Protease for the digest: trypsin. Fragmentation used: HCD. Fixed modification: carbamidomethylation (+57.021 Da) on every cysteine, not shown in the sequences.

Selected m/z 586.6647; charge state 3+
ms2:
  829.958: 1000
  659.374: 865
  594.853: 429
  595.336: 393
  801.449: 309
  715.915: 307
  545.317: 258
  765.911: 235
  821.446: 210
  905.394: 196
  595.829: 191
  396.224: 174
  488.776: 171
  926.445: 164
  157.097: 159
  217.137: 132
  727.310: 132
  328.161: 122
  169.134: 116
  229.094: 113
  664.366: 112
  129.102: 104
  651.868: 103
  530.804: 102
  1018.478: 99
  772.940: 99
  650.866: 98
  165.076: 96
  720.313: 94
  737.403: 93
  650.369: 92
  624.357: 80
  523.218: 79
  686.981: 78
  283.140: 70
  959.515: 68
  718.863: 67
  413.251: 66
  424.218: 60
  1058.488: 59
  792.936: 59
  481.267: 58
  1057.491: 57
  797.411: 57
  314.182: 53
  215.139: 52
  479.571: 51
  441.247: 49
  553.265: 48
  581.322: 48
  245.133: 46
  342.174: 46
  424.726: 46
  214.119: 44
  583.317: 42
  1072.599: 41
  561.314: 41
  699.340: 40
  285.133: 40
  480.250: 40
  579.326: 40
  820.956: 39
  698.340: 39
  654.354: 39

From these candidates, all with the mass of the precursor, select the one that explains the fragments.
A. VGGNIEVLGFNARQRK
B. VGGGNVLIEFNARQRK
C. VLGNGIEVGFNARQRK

Candidate A.

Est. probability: 0.99
Peaks accounted for: 129.102 is a2; 157.097 is b2; 214.119 is b3; 229.094 is internal GGN; 328.161 is b4; 413.251 is a5; 424.218 is b5-NH3; 441.247 is b5; 488.776 is y8 2+; 545.317 is y9 2+; 553.265 is b6-NH3; 594.853 is y10 2+; 650.369 is y11-H2O 2+; 650.866 is y11-NH3 2+; 659.374 is y11 2+; 664.366 is b13 2+; 715.915 is y12 2+; 772.940 is y13 2+; 792.936 is y14-NH3 2+; 801.449 is y14 2+; 820.956 is y15-H2O 2+; 821.446 is b9-H2O; 829.958 is y15 2+; 959.515 is y8-NH3; 1072.599 is y9-NH3